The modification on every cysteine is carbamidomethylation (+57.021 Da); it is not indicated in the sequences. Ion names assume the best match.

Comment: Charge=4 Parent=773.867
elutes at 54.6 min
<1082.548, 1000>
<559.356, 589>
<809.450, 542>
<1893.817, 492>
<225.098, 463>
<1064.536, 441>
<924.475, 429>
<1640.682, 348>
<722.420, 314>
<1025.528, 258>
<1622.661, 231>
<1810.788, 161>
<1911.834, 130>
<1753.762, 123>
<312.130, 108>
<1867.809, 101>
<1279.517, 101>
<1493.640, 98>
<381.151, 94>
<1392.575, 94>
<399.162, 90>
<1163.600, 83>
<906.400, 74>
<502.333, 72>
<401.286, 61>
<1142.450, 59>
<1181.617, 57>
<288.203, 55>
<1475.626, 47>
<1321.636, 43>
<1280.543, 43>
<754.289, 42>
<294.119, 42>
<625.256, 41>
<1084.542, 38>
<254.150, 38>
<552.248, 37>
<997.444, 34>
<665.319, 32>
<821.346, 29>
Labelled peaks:
288.203,y2 +LR
401.286,y3 +L
502.333,y4 +T
559.356,y5 +G
722.420,y6 +Y
809.450,y7 +S
924.475,y8 +D
1025.528,y9 +T
1082.548,y10 +G
1181.617,y11 +V
225.098,b2 +SH
312.130,b3 +S
399.162,b4 +S
625.256,b6 +PE
1142.450,b11
1279.517,b12 +H
1493.640,b14 +IT
1640.682,b15 +M(ox)
1753.762,b16 +L
1810.788,b17 +G
1911.834,b18 +T
1064.536,y10-H2O
1163.600,y11-H2O
294.119,b3-H2O
381.151,b4-H2O
1475.626,b14-H2O
1622.661,b15-H2O
1893.817,b18-H2O
Top candidate: SHSSPEESETAHITM(ox)LGTVGTDSYGTLLR, probability 99%
Mods: oxidation on M15 | Monoisotopic mass: 3091.4404 Da | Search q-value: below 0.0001 | Protein match: Ribokinase (SMACR_01807, A0A8S9A899) | Position in protein: 58-86 | Species: Sordaria macrospora

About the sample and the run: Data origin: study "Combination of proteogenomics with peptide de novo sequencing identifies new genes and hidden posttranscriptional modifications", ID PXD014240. The sample derives from Sordaria macrospora. The proteins were cleaved with trypsin.